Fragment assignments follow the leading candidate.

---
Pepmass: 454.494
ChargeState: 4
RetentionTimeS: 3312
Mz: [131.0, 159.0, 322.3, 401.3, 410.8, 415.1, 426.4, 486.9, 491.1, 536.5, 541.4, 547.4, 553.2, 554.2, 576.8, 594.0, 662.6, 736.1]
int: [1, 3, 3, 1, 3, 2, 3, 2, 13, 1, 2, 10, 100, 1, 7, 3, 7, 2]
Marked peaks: 401.3 = y3+, 322.3 = y5++, 486.9 = y8++, 594.0 = y10++, 662.6 = y11++, 491.1 = y12+++, 553.2 = y13+++, 576.8 = y14+++, 547.4 = y13-H2O+++ or y13-NH3+++
Likeliest peptide: SAWFHDVTVENKLIR
Assignment confidence: 0.99
Modifications: none
Chemical formula: C83H127N23O23
Share of listed intensity explained: 89%
Bond coverage: 8 of 14
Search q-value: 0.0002
Observed mass: 1813.947 Da
Order taken from the database: D6-V7, T8-E10, N11-K12, L13-R15

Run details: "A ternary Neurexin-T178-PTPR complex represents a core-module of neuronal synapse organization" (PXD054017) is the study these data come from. The study covers Mus musculus and Rattus norvegicus. Experimental condition: material: brain membrane fraction; treatment: affinity purification with anti-GBRA1; method: Orbitrap Elite, CID top10. Digestion was done with trypsin. Low-resolution MS/MS; allow 0.5 m/z on fragment masses.